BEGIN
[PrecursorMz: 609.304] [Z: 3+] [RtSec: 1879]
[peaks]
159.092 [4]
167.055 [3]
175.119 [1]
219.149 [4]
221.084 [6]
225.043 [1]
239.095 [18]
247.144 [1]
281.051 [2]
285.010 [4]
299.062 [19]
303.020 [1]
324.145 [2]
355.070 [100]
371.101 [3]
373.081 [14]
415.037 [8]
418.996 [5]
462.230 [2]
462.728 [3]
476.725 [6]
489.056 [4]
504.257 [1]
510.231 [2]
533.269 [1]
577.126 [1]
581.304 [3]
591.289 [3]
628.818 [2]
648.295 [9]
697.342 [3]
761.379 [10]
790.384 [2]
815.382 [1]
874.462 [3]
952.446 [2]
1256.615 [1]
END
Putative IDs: {"VFWHSSAHILGEASER": 0.99}
Modified residues: none
Molecular formula: C82H120N24O24
Calculated mass: 1824.8907 Da
Explained intensity: 21%
Backbone bonds with an ion: 9 of 15
Peak annotations:
159.092  Imm-W
175.119  y1
219.149  a2
247.144  b2
462.230  y4
476.725  b8 2+
533.269  b9 2+
628.818  y12 2+
648.295  y6
697.342  y13 2+
761.379  y7
790.384  y14 2+
815.382  b7
874.462  y8
952.446  b8
1256.615  y12

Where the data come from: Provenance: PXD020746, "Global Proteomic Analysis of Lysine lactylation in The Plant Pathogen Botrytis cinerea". Sample conditions: organism: Botrytis cinerea; strain: B05.10; material: mycelium; genotype: wild type; medium: YEPD; extract: anti-lactyllysine enriched tryptic peptides. enzyme=trypsin. Instrument used: Q Exactive HF. Fragmentation used: HCD.